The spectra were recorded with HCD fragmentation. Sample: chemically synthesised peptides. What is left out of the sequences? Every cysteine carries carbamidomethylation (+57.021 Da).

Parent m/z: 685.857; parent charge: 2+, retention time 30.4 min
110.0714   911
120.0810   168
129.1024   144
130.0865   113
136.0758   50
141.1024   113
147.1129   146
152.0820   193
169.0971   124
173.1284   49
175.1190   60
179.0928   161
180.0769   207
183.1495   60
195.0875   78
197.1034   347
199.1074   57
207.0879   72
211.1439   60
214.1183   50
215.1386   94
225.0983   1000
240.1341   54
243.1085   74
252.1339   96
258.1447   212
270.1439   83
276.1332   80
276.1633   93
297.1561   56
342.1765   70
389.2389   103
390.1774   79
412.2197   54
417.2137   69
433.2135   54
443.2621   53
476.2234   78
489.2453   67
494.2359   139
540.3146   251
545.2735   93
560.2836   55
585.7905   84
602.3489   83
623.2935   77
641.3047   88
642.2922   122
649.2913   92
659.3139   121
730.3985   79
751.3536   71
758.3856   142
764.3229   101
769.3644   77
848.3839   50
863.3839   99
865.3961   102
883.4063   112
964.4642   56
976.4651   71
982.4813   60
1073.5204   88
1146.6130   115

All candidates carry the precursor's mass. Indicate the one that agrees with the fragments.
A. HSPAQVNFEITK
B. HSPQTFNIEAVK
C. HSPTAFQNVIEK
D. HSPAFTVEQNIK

Which one? C, HSPTAFQNVIEK.

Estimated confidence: secure
Peak annotations:
147.1129 y1
389.2389 y3
602.3489 y5
1146.6130 y10
225.0983 b2
494.2359 b5
641.3047 b6
769.3644 b7
883.4063 b8
982.4813 b9
129.1024 y1-H2O
130.0865 y1-NH3
258.1447 y2-H2O
207.0879 b2-H2O
476.2234 b5-H2O
623.2935 b6-H2O
751.3536 b7-H2O
865.3961 b8-H2O
964.4642 b9-H2O
197.1034 a2
199.1074 int. PT
214.1183 int. NV
243.1085 int. QN
252.1339 int. PTA-H2O
270.1439 int. PTA
276.1332 int. FQ
342.1765 int. QNV
390.1774 int. FQN
417.2137 int. PTAF
489.2453 int. FQNV
545.2735 int. PTAFQ
659.3139 int. PTAFQN
110.0714 imm. H
120.0810 imm. F